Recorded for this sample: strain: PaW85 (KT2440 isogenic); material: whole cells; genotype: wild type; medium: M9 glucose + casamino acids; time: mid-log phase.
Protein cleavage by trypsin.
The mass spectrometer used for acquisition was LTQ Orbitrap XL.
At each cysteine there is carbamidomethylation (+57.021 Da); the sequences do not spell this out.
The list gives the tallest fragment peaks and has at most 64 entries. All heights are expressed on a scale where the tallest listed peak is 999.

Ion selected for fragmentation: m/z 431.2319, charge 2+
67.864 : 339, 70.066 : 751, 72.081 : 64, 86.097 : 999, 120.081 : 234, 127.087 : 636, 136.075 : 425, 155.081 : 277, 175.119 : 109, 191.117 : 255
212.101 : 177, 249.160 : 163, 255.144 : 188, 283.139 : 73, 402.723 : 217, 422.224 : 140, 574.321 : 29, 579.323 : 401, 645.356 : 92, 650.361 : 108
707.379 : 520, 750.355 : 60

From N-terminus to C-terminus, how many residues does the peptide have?
Residues: 9.

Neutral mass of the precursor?
The neutral mass is 860.449 Da, from (m/z − 1.00728) × 2.

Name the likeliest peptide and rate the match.
GPGAFTGVR
Match confidence: confident, 99%

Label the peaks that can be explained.
175.12: y1, 579.32: y5, 650.36: y6, 707.38: y7, 402.72: y8(2+), 155.08: b2, 212.10: b3, 283.14: b4, 127.09: a2, 255.14: a4, 422.22: precursor-18(2+), 70.07: imm P, 72.08: imm V, 120.08: imm F

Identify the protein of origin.
tRNA threonylcarbamoyladenosine biosynthesis protein TsaB (tsaB, Q88MR3), residues 65 to 73.

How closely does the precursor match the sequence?
The theoretical value, m/z 431.2325, yields a relative error of -1.4 ppm.

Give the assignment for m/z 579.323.
m/z 579.323 is due to y5, that is, the last 5 residues (FTGVR), charge 1+.